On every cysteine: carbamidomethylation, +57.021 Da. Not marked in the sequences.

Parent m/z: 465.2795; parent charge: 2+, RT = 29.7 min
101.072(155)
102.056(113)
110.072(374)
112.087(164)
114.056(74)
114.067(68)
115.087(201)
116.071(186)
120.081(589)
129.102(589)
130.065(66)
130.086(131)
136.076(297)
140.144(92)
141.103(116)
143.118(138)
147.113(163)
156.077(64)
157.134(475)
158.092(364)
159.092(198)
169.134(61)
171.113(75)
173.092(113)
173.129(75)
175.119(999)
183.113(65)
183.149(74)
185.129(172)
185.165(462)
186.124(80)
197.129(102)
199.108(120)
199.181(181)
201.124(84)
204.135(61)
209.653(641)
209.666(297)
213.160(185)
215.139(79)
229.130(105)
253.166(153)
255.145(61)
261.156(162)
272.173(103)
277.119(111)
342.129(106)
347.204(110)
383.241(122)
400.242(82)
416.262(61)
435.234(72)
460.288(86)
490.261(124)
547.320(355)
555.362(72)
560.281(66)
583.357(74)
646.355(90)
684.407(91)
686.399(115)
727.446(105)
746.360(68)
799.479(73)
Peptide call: [+42.0106]-ALRSITAR (high)
Elemental formula: C39H72N14O12; Matched intensity: 26%; Backbone bonds with an ion: 6 of 7; Measured neutral mass: 928.544 Da; Order taken from the database: L2-R3
Fragment ions: 175.12 -> y1, 347.20 -> y3, 460.29 -> y4, 547.32 -> y5, 114.06 -> b1, 383.24 -> b3, 583.36 -> b5, 684.41 -> b6, 158.09 -> y1-NH3, 229.13 -> y2-NH3, 686.40 -> y6-NH3, 799.48 -> y7-NH3, 400.24 -> y7-NH3^2+, 555.36 -> a5, 112.09 -> imm. R-NH3

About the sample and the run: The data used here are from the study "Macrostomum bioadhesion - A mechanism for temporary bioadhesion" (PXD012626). The specimen is from Macrostomum lignano. Peptides were produced with trypsin as the protease. MS/MS on Q Exactive, fragmentation by HCD.